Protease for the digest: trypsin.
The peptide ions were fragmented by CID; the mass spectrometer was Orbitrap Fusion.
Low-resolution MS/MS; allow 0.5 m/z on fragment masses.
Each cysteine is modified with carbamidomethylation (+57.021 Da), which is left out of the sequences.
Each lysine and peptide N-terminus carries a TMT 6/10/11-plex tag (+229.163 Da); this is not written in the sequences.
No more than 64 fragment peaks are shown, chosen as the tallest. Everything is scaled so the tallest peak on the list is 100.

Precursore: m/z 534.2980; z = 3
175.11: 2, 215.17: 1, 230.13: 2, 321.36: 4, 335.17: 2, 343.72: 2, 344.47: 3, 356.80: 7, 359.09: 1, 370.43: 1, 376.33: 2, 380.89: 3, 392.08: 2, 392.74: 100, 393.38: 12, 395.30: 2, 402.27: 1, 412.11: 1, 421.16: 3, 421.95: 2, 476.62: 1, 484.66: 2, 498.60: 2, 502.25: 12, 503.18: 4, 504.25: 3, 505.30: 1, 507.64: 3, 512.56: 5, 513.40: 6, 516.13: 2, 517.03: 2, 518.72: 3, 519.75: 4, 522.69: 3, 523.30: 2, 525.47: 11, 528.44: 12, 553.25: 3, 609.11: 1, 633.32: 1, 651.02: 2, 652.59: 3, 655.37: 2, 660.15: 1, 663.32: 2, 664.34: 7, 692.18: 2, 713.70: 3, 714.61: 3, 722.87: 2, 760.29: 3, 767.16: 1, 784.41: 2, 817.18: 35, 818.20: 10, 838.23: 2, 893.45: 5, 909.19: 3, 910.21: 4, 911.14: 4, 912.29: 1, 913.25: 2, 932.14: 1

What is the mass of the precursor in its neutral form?
By the relation M = (m/z − 1.00728) × 3, M is 1599.872 Da.

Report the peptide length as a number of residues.
Peptide length = 12 residues.

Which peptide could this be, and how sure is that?
RALVDGPCTQVR
ID confidence: high, 99%

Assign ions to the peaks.
y(1) (175.11), y(6) 2+ (380.89), b(5) 2+ (392.74), b(6) 2+ (421.16), precursor-H2O 3+ (528.44), b(10) 2+ (664.34), y(6) (760.29), b(5) (784.41), y(7) (817.18), y(7) isotope (818.20)

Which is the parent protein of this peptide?
Large ribosomal subunit protein eL14 (RPL14, P50914), residues 35 to 46.

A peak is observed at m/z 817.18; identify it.
You are looking at y(7) at m/z 817.18, which corresponds to the last 7 residues (GPCTQVR), charge 1+.

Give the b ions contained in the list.
b5, b6 and b10.